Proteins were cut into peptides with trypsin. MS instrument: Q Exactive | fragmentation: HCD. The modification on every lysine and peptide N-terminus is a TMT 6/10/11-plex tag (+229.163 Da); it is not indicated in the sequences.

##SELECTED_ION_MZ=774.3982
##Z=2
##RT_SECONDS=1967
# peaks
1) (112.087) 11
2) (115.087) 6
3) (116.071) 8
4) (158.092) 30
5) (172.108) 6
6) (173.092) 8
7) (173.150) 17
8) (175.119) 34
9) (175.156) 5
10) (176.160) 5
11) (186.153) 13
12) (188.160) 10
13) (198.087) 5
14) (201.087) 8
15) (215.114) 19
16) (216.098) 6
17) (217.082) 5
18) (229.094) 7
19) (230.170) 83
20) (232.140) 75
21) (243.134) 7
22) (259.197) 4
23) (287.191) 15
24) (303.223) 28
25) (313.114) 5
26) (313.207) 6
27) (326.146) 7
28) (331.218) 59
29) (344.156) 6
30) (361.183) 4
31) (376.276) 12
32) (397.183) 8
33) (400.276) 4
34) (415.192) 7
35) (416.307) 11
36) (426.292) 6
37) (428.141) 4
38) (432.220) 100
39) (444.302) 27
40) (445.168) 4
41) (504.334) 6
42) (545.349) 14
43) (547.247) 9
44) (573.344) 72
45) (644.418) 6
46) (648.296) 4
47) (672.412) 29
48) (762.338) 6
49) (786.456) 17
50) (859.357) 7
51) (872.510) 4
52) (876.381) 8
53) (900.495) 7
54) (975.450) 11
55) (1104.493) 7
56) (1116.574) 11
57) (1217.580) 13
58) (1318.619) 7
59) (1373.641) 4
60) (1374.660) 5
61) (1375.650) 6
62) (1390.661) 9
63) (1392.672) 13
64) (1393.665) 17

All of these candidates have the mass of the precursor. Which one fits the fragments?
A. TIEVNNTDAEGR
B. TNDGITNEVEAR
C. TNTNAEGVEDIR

A = TIEVNNTDAEGR.

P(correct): 99%
Fragment matches:
- 112.087: imm(R-NH3)
- 158.092: y1-NH3
- 173.092: int(AE-CO)
- 175.119: y1
- 198.087: int(NT-H2O)
- 201.087: int(AE)
- 215.114: y2-NH3
- 216.098: int(NT)
- 217.082: int(TD)
- 229.094: int(NN)
- 230.170: tag ion
- 232.140: y2
- 243.134: int(IE)
- 303.223: a1
- 331.218: b1
- 344.156: y3-NH3
- 361.183: y3
- 415.192: y4-NH3
- 416.307: a2
- 426.292: b2-H2O
- 432.220: y4
- 444.302: b2
- 445.168: int(NNTD)
- 545.349: a3
- 547.247: y5
- 573.344: b3
- 644.418: a4
- 648.296: y6
- 672.412: b4
- 762.338: y7
- 786.456: b5
- 859.357: y8-NH3
- 872.510: a6
- 876.381: y8
- 900.495: b6
- 975.450: y9
- 1104.493: y10
- 1116.574: b8
- 1217.580: y11